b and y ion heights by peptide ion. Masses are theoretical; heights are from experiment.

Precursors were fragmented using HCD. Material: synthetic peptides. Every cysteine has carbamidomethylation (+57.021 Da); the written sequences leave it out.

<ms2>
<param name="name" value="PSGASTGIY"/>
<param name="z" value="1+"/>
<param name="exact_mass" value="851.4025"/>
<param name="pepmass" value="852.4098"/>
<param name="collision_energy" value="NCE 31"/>
<mz>185.092 242.114 313.151 400.183 501.230 558.252 671.336</mz>
<I>15 40 100 41 15 40 50</I>
<ann>"b2" "b3" "b4" "b5" "b6" "b7" "b8"</ann>
</ms2>

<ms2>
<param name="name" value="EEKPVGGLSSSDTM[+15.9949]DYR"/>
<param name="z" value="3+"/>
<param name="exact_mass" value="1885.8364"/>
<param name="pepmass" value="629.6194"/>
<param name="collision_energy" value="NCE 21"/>
<mz>175.119 259.092 300.626 338.182 349.179 351.150 387.187 405.721 408.663 449.237 452.179 453.209 492.753 495.695 536.269 539.211 583.309 593.783 595.753 600.245 624.264 640.330 644.307 652.775 697.352 701.292 702.309 717.824 750.835 775.338 810.436 814.883 816.319 856.870 897.468 903.351 984.500 990.383 1071.532 1077.415 1186.559</mz>
<I>14 7 4 47 2 21 4 29 15 41 45 21 15 78 10 100 9 21 9 33 8 2 12 17 21 68 14 3 23 19 41 16 92 6 25 99 9 78 4 51 6</I>
<ann>"y1" "b2" "y4^2+" "y2" "b7^2+" "y5^2+" "b3" "b8^2+" "y6^2+" "b9^2+" "y7^2+" "y3" "b10^2+" "y8^2+" "b11^2+" "y9^2+" "b5" "b12^2+" "y10^2+" "y4" "y11^2+" "b6" "b13^2+" "y12^2+" "b7" "y5" "y13^2+" "b14^2+" "y14^2+" "b15^2+" "b8" "y15^2+" "y6" "b16^2+" "b9" "y7" "b10" "y8" "b11" "y9" "b12"</ann>
</ms2>

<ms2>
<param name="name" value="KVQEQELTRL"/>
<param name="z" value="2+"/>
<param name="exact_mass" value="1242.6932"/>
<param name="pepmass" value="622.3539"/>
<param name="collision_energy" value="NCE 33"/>
<mz>228.171 288.203 356.229 389.251 485.272 502.335 508.772 556.807 631.377 759.436 855.457 888.479 1016.537 1115.605</mz>
<I>10 8 7 11 4 12 3 8 17 32 5 48 100 46</I>
<ann>"b2" "y2" "b3" "y3" "b4" "y4" "y8^2+" "b9^2+" "y5" "y6" "b7" "y7" "y8" "y9"</ann>
</ms2>

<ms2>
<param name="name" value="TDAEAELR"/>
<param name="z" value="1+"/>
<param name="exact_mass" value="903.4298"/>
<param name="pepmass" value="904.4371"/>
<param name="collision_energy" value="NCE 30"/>
<mz>175.119 217.082 288.119 288.203 417.162 488.199 488.283 617.241 688.362 730.325</mz>
<I>27 3 4 31 8 6 24 8 100 2</I>
<ann>"y1" "b2" "b3" "y2" "b4" "b5" "y4" "b6" "y6" "b7"</ann>
</ms2>

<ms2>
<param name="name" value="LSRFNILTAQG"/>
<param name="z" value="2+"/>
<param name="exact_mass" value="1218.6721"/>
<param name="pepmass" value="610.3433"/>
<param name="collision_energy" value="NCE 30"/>
<mz>201.123 204.098 275.135 309.672 357.224 366.214 376.183 422.756 473.279 489.267 504.293 508.798 572.827 618.336 716.394 731.420 844.504 945.552 1016.589</mz>
<I>4 87 28 4 6 13 12 7 26 5 3 14 2 26 1 77 100 61 71</I>
<ann>"b2" "y2" "y3" "b5^2+" "b3" "b6^2+" "y4" "b7^2+" "b8^2+" "y5" "b4" "b9^2+" "b10^2+" "b5" "y7" "b6" "b7" "b8" "b9"</ann>
</ms2>

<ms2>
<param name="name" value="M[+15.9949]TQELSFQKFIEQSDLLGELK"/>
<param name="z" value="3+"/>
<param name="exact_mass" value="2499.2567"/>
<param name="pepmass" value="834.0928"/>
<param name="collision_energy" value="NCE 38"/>
<mz>147.113 249.090 260.197 377.149 389.239 446.261 506.192 559.345 672.429 787.456 874.488 1002.547 1131.589 1244.673 1391.742 1519.837</mz>
<I>62 67 72 30 14 100 25 39 50 16 34 19 44 30 22 9</I>
<ann>"y1" "b2" "y2" "b3" "y3" "y4" "b4" "y5" "y6" "y7" "y8" "y9" "y10" "y11" "y12" "y13"</ann>
</ms2>

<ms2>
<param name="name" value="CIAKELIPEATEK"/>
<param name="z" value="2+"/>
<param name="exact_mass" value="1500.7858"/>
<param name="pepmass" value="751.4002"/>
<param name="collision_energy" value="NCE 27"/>
<mz>274.122 345.159 448.240 579.324 602.297 614.843 674.336 715.381 787.420 828.465 900.504 1029.546 1157.641 1228.678</mz>
<I>38 38 12 12 12 38 100 25 25 62 38 50 25 38</I>
<ann>"b2" "b3" "y4" "y10^2+" "b5" "y11^2+" "y6" "b6" "y7" "b7" "y8" "y9" "y10" "y11"</ann>
</ms2>

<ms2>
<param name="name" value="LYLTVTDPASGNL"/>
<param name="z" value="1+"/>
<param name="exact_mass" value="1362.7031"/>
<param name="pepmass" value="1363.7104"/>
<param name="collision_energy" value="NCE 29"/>
<mz>246.145 277.155 390.198 390.239 461.235 491.286 558.288 590.355 691.403 774.363 806.429 873.431 974.519 1061.551 1232.616</mz>
<I>1 12 5 5 2 10 100 6 3 7 8 2 4 2 1</I>
<ann>"y2" "b2" "y4" "b3" "y5" "b4" "y6" "b5" "b6" "y8" "b7" "y9" "b9" "b10" "b12"</ann>
</ms2>

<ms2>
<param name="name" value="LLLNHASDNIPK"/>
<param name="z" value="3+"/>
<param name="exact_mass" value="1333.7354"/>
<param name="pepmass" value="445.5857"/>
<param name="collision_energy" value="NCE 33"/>
<mz>147.113 227.175 244.166 357.250 441.227 471.293 498.249 554.791 611.333 744.389 881.448 978.500 995.490</mz>
<I>14 13 100 4 24 5 12 9 8 19 5 11 5</I>
<ann>"y1" "b2" "y2" "y3" "y8^2+" "y4" "y9^2+" "y10^2+" "y11^2+" "y7" "y8" "b9" "y9"</ann>
</ms2>

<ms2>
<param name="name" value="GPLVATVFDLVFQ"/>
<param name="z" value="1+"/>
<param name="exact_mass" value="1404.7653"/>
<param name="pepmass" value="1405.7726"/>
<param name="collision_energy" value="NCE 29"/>
<mz>268.166 294.145 367.234 438.271 539.319 638.387 768.393 785.456 900.483 1013.567 1112.635 1259.703</mz>
<I>29 29 56 51 48 82 10 30 95 100 78 16</I>
<ann>"b3" "y2" "b4" "b5" "b6" "b7" "y6" "b8" "b9" "b10" "b11" "b12"</ann>
</ms2>

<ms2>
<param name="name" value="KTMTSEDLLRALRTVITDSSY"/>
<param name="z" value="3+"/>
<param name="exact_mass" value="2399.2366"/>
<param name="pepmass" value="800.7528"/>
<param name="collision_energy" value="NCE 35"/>
<mz>182.081 230.150 269.113 356.145 361.190 572.220 588.308 747.917 793.340 804.459 861.973 926.494 970.010 1020.534 1023.057 1066.573 1086.054 1110.089 1136.578</mz>
<I>47 13 28 3 3 3 1 1 4 32 7 3 15 31 13 6 72 6 100</I>
<ann>"y1" "b2" "y2" "y3" "b3" "y5" "b10^2+" "y13^2+" "b7" "y14^2+" "y15^2+" "y16^2+" "y17^2+" "y18^2+" "b18^2+" "b19^2+" "y19^2+" "b20^2+" "y20^2+"</ann>
</ms2>

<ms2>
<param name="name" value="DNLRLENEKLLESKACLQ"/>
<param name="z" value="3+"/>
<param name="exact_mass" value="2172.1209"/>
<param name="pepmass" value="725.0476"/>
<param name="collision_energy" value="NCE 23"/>
<mz>147.076 613.330 669.872 706.355 734.394 835.398 948.482 984.474 1014.033</mz>
<I>67 100 67 33 33 67 67 33 67</I>
<ann>"y1" "b10^2+" "b11^2+" "y6" "b12^2+" "y7" "y8" "b8" "b17^2+"</ann>
</ms2>

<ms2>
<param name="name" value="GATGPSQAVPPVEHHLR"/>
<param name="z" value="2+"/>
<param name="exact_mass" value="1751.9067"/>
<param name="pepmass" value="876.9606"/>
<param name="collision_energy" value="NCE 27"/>
<mz>175.119 288.203 384.188 425.262 471.220 492.772 562.321 599.278 670.315 691.363 733.363 733.897 762.408 769.384 812.931 887.485 984.537 1083.606 1154.643 1282.702</mz>
<I>3 2 3 3 2 2 5 3 6 3 3 4 5 16 5 5 100 10 10 2</I>
<ann>"y1" "y2" "b5" "y3" "b6" "y8^2+" "y4" "b7" "b8" "y5" "b15^2+" "y13^2+" "y14^2+" "b9" "y15^2+" "y7" "y8" "y9" "y10" "y11"</ann>
</ms2>

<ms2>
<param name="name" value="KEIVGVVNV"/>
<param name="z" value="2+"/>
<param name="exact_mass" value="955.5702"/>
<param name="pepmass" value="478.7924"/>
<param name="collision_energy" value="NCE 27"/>
<mz>118.086 232.129 258.145 313.697 331.198 363.231 371.229 420.253 470.297 487.287 527.319 586.356 626.387 725.456 839.499</mz>
<I>17 52 4 2 12 4 8 1 21 3 13 2 100 70 32</I>
<ann>"y1" "y2" "b2" "b6^2+" "y3" "b7^2+" "b3" "b8^2+" "b4" "y5" "b5" "y6" "b6" "b7" "b8"</ann>
</ms2>